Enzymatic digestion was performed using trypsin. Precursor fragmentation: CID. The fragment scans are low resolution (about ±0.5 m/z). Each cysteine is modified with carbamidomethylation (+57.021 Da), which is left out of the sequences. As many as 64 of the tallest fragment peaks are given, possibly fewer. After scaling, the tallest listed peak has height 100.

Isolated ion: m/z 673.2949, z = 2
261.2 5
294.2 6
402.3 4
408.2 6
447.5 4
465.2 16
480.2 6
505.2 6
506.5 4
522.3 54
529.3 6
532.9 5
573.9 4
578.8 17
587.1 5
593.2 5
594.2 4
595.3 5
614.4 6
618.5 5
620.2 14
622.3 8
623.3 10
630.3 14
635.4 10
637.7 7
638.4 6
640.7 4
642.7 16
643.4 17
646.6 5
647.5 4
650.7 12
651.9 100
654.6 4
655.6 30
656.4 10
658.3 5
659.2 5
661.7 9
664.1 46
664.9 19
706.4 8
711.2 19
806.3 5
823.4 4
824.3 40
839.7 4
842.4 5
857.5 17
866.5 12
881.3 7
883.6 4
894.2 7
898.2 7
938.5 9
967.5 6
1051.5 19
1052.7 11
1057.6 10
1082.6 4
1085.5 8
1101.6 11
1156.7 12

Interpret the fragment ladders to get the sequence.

The precursor sits at m/z 673.2949 with charge 2+, so the neutral mass is 1344.575 Da.

Beginning at water plus a proton (19.018), read the y ions from the C-terminus:
y2 261.2: +242.2 = a gap (could be E + L/I, or K/Q + N, in either order)
y3 408.2: +147.0 = F
y4 465.2: +57.0 = G
y5 522.3: +57.1 = G
y6 635.4: +113.1 = L/I
y7 706.4: +71.0 = A
y8 866.5: +160.1 = C(+57.02)
y9 967.5: +101.0 = T
y10 1082.6: +115.1 = D
Mass difference, last y ion to MH+: 263.0 = a gap of unknown composition

b series, read from the N-terminus, starting from a proton (1.007):
b(n) 480.2: +479.2 = a gap of unknown composition
b(n) 711.2: +231.0 = a gap (could be A + C(+57.02), in either order)
b(n) 824.3: +113.1 = L/I
b(n) 881.3: +57.0 = G
b(n) 1085.5: +204.2 = a gap (could be F + G, or G + M(+15.99), in either order)
From the final b ion to the whole peptide (MH+ minus water): 242.1 = a gap (could be E + L/I, or K/Q + N, in either order)

What the steps support is [263.0]DTCALGGF[242.2]; they leave the rest open. L stands for leucine or isoleucine, which have the same mass.

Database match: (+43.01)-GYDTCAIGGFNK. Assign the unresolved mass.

(+43.01)-GY weighs 263.091, for the gap of 263.0.
NK weighs 242.138, for the gap of 242.2.
Peptide mass: 1344.577 Da (calculated).

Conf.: 85%
Explained peaks: y2 (261.2), y3 (408.2), y4 (465.2), b4 (480.2), y5-NH3 (505.2), y5 (522.3), b5-H2O (622.3), y11++ (623.3), y6 (635.4), parent-H2O++ (664.1), y7 (706.4), b6 (711.2), b7-H2O (806.3), b7 (824.3), y8 (866.5), b8 (881.3), y9 (967.5), y10 (1082.6), b10 (1085.5)